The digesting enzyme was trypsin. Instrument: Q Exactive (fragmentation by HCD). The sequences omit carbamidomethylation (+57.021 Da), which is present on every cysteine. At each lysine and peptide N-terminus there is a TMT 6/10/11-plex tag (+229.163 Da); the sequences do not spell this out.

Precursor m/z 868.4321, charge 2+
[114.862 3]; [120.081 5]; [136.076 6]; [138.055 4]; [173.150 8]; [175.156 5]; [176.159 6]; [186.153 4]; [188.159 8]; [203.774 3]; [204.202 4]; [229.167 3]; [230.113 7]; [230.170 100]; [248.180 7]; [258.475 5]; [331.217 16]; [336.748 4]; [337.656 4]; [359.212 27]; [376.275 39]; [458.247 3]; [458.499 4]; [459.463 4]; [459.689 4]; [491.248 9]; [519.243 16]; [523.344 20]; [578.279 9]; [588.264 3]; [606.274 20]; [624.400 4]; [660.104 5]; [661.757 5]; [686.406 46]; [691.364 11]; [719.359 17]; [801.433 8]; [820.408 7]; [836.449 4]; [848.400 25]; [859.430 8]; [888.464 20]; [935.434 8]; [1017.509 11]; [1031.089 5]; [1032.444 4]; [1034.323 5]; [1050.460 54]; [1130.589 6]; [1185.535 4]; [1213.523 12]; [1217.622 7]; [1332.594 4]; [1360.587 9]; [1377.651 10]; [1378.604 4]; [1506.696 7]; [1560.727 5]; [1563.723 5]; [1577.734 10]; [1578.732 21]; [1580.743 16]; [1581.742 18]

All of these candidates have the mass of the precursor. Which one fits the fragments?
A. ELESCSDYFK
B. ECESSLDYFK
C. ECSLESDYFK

Chosen: C (ECSLESDYFK).

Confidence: 0.99
What each peak is: 376.275 y1, 523.344 y2, 686.406 y3, 801.433 y4, 888.464 y5, 1017.509 y6, 1130.589 y7, 1217.622 y8, 1377.651 y9, 359.212 b1, 519.243 b2, 606.274 b3, 719.359 b4, 848.400 b5, 935.434 b6, 1050.460 b7, 1213.523 b8, 1360.587 b9, 588.264 b3-H2O, 1032.444 b7-H2O, 331.217 a1, 491.248 a2, 578.279 a3, 691.364 a4, 820.408 a5, 1185.535 a8, 1332.594 a9, 859.430 precursor-H2O++, 120.081 Imm-F, 136.076 Imm-Y, 230.170 intact tag